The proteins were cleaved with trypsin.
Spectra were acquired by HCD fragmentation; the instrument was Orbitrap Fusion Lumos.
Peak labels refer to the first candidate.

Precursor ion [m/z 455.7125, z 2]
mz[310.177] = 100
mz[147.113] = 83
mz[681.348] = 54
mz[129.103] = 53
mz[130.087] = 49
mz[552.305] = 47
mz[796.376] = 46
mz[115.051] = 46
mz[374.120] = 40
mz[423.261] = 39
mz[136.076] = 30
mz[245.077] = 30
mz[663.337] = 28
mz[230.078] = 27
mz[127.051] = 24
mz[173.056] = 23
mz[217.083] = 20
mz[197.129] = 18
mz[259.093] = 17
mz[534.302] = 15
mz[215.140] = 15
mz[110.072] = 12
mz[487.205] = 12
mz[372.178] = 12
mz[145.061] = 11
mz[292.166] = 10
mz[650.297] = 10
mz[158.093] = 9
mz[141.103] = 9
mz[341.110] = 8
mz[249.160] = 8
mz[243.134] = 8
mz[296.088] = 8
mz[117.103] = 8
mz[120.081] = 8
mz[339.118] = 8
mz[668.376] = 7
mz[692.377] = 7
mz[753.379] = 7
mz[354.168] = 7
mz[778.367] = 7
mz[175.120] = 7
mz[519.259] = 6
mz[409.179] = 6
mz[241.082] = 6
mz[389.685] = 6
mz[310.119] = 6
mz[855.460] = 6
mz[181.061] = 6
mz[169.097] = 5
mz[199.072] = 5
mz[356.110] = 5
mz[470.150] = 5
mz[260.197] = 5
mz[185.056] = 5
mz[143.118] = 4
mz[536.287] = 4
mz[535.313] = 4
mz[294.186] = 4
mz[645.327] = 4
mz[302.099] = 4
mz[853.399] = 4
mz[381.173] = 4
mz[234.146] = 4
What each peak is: none made
Match: unknown
Neutral mass: 909.410 Da